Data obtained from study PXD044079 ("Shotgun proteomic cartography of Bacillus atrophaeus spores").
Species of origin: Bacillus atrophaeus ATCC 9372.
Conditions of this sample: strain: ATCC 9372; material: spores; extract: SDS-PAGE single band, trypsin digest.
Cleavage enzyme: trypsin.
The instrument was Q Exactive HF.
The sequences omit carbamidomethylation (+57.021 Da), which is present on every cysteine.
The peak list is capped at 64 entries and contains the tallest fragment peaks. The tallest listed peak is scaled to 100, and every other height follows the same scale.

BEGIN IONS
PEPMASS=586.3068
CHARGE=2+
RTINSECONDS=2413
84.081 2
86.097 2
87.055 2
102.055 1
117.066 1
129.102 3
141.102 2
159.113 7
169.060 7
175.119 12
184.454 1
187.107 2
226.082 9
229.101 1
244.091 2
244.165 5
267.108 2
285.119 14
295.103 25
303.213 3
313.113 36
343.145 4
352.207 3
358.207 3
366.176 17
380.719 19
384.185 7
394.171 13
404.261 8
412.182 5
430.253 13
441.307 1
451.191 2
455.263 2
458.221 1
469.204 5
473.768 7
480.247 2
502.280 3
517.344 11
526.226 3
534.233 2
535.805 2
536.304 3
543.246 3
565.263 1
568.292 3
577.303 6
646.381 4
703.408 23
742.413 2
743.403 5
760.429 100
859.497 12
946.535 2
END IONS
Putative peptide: AN(-nh3)GSVGGEITKR
Probability: 0.75
Close rivals: n/a
Precursor neutral mass: 1170.599 Da
Fragment matches:
y7 760.429
b4 313.113
b4-H2O 295.103
y6 703.408
y7²⁺ 380.719
a4 285.119
b5-H2O 394.171
y8²⁺ 430.253
y8 859.497
y1 175.119
y4 517.344
b3 226.082
y3 404.261
y9²⁺ 473.768
b2 169.060
a5 384.185
internal SV-CO 159.113
parent-H2O²⁺ 577.303
y7-NH3 743.403
b5 412.182
b6 469.204
y5 646.381
y6²⁺ 352.207
b7 526.226
y10²⁺ 502.280
y2 303.213
imm K-NH3 84.081
imm L/I 86.097
b6-H2O 451.191
y7-H2O 742.413
internal GGE 244.091
internal SV 187.107
y9 946.535
imm E 102.055